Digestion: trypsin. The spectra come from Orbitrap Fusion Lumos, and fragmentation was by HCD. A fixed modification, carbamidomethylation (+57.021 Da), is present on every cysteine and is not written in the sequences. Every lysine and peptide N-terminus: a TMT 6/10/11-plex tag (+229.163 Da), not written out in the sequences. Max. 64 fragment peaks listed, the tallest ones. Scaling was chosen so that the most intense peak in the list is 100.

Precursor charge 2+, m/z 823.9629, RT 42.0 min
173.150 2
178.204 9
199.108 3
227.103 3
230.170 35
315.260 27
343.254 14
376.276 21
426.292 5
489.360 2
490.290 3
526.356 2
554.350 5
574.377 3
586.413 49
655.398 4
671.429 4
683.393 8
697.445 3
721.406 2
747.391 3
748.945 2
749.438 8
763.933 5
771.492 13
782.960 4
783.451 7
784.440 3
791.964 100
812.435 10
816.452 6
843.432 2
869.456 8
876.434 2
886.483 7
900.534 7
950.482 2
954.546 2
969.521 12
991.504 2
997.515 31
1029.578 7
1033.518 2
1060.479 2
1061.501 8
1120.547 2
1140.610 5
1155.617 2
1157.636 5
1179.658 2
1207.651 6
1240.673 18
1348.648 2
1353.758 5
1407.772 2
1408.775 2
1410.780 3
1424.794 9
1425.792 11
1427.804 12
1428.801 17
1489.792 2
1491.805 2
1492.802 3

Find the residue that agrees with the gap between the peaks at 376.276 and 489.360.
The interval measures 113.084 and matches leucine or isoleucine (L/I), residue mass 113.084.

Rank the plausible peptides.
* IM[+15.9949]QEEGQPLK (confidence 99%)

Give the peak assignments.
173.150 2 ?
178.204 9 ?
199.108 3 ?
227.103 3 ?
230.170 35 whole tag
315.260 27 a1
343.254 14 b1
376.276 21 y1
426.292 5 b2-CH4SO
489.360 2 y2
490.290 3 b2
526.356 2 ?
554.350 5 b3-CH4SO
574.377 3 ?
586.413 49 y3
655.398 4 ?
671.429 4 ?
683.393 8 b4-CH4SO
697.445 3 y4-NH3
721.406 2 ?
747.391 3 b4
748.945 2 ?
749.438 8 ?
763.933 5 ?
771.492 13 y5
782.960 4 ?
783.451 7 ?
784.440 3 ?
791.964 100 p-CH4SO^2
812.435 10 b5-CH4SO
816.452 6 ?
843.432 2 ?
869.456 8 b6-CH4SO
876.434 2 b5
886.483 7 ?
900.534 7 y6
950.482 2 ?
954.546 2 ?
969.521 12 ?
991.504 2 ?
997.515 31 b7-CH4SO
1029.578 7 y7
1033.518 2 ?
1060.479 2 ?
1061.501 8 ?
1120.547 2 ?
1140.610 5 y8-NH3
1155.617 2 ?
1157.636 5 y8
1179.658 2 ?
1207.651 6 b9-CH4SO
1240.673 18 y9-CH4SO
1348.648 2 ?
1353.758 5 ?
1407.772 2 ?
1408.775 2 ?
1410.780 3 ?
1424.794 9 ?
1425.792 11 ?
1427.804 12 ?
1428.801 17 ?
1489.792 2 ?
1491.805 2 ?
1492.802 3 ?

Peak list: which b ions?
b1, b2, b4 and b5.

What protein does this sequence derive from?
PAT complex subunit CCDC47 (Ccdc47, Q9D024), residues 342 to 351.